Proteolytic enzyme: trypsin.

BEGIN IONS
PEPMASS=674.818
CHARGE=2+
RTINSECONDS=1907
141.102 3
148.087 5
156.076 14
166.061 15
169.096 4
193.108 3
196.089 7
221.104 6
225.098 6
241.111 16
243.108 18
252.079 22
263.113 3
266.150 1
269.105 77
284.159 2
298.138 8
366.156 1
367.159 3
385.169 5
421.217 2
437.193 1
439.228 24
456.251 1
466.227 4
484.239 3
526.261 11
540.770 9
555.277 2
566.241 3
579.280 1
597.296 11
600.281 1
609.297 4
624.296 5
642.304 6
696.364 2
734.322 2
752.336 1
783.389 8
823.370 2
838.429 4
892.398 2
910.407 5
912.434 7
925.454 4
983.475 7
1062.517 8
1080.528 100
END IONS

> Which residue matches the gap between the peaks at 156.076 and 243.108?
The match is serine (S): gap 87.032, residue mass 87.032.

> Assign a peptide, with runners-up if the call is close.
MHPAESVASPVSH
Reliability: 99%

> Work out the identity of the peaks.
- 1080.528: y11
- 269.105: b2
- 439.228: y4
- 243.108: y2
- 241.111: a2
- 156.076: y1
- 526.261: y5
- 597.296: y6
- 540.770: y11^2+
- 1062.517: y11-H2O
- 783.389: y8
- 298.138: int. PAE
- 983.475: y10
- 912.434: y9
- 225.098: y2-H2O
- 910.407: b9
- 385.169: int. PAES
- 169.096: int. PA
- 609.297: y12^2+
- 484.239: int. PAESV
- 141.102: int. PA-CO
- 566.241: b5
- 823.370: b8
- 892.398: b9-H2O
- 696.364: y7
- 734.322: b7-H2O
- 421.217: y4-H2O
- 284.159: int. SPV
- 555.277: int. PAESVA
- 266.150: int. SPV-H2O
- 579.280: y6-H2O
- 437.193: b4
- 752.336: b7
- 366.156: b3

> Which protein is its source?
SNF1-related protein kinase catalytic subunit alpha KIN10 (KIN10, Q38997), residues 356 to 368 (not unique: other genes encoding it, 3).

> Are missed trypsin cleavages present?
Zero.